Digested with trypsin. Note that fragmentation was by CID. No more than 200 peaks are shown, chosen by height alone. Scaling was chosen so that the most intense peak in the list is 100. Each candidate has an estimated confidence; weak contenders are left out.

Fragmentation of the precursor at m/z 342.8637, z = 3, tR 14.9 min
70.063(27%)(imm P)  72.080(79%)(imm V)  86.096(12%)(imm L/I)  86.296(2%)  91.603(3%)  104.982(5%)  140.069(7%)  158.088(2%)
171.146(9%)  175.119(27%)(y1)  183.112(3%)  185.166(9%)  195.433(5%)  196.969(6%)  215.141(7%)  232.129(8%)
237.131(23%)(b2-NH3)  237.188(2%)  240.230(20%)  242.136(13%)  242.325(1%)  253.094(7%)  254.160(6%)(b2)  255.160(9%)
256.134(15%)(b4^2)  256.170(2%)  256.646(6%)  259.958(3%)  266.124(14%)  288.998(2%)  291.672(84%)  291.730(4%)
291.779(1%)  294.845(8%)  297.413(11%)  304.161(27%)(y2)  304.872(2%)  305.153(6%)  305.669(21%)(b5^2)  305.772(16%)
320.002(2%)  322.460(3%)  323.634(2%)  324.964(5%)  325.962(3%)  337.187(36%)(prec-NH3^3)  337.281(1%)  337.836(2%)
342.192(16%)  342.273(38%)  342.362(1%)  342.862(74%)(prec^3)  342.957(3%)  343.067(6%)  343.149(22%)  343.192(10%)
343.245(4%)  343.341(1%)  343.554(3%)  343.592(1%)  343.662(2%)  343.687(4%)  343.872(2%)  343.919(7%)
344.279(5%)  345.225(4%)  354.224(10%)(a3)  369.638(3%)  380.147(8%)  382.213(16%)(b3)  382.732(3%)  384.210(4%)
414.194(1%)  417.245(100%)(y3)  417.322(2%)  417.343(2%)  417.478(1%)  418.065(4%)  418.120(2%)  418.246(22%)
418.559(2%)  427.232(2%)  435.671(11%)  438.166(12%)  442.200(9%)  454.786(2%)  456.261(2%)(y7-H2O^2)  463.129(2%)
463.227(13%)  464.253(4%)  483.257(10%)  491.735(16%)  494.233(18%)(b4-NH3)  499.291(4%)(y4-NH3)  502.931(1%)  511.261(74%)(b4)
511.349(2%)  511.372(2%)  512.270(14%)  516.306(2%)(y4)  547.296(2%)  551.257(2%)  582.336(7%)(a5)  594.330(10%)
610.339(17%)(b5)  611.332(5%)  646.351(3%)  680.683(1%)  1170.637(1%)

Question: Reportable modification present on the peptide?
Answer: Modifications to report: none.

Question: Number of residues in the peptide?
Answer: Its length is 8 residues.

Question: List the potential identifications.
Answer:
* PRQEVLER - good, 90%